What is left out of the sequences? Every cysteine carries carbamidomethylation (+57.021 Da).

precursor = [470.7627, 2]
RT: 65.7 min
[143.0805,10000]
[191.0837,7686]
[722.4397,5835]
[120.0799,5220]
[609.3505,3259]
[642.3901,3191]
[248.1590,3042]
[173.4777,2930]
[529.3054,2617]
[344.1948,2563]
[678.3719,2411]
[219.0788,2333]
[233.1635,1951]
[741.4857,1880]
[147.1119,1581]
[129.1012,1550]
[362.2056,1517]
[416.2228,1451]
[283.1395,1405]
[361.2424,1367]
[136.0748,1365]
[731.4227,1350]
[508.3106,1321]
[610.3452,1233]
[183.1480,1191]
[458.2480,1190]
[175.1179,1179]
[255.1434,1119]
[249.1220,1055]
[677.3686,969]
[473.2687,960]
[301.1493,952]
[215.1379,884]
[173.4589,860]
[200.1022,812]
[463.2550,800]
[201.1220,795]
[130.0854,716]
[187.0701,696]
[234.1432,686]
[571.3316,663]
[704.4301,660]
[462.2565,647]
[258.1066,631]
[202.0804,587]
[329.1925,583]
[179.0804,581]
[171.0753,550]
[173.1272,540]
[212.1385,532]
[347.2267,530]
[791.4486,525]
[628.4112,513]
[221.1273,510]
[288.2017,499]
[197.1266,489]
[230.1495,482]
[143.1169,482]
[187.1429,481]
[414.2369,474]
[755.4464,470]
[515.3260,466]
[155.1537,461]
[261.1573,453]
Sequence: SMLTFITK
How sure: 99%
Elemental formula: C43H73N9O12S
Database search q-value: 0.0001
Species: Labeo rohita
Precursor neutral mass: 939.511 Da
Stretches of unproven order: S1-M2, L3-T4
Labelled peaks: immonium F at 120.0799, y1-H2O at 129.1012, y1-NH3 at 130.0854, y1 at 147.1119, a2 at 191.0837, b2 at 219.0788, y2-H2O at 230.1495, y2 at 248.1590, int LTF-H2O at 344.1948, y3 at 361.2424, int LTF at 362.2056, int TFIT at 463.2550, y4 at 508.3106, y6-H2O at 704.4301, y6 at 722.4397

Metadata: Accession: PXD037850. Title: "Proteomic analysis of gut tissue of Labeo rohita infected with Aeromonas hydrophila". The biological material was derived from Labeo rohita. Proteolysis was carried out with trypsin. The peptide ions were fragmented by HCD; the mass spectrometer was Orbitrap Fusion.